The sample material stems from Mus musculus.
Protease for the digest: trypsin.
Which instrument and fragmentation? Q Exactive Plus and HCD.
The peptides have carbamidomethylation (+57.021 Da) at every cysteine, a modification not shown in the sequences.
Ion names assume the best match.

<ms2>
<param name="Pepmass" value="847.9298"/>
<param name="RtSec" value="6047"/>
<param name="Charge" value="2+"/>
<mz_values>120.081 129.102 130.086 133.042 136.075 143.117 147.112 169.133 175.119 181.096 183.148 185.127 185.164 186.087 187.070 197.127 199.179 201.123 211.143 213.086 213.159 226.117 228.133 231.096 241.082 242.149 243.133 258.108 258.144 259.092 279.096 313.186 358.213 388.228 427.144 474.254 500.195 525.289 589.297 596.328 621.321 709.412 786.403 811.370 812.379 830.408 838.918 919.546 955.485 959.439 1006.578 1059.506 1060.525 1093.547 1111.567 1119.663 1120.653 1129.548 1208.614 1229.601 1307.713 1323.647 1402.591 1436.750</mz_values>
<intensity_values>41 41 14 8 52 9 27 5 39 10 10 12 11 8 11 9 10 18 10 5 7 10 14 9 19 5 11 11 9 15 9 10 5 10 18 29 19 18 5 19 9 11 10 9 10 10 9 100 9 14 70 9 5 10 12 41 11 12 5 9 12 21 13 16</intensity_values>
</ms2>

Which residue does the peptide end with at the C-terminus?
Arginine, symbol R.

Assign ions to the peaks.
175.12: y1 +R
388.23: y4 +GGV
525.29: y5 +H
596.33: y6 +A
709.41: y7 +L
919.55: y9 +PI
1006.58: y10 +S
1119.66: y11 +L
1307.71: y13 +GM
259.09: b2 +EE
241.08: b2-H2O
427.14: b4-H2O
231.10: a2
838.92: precursor-H2O²⁺

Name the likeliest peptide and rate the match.
EEEGMLSPILAHGGVR
P(correct): 99%

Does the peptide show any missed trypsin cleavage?
No missed cleavages.

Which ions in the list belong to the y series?
y1, y4, y5, y6, y7, y9, y10, y11 and y13.

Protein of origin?
AP-1 complex subunit mu-1 (Ap1m1, P35585), residues 41 to 56.

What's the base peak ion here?
That's y9 at m/z 919.546, in other words the last 9 residues (PILAHGGVR), charge 1+.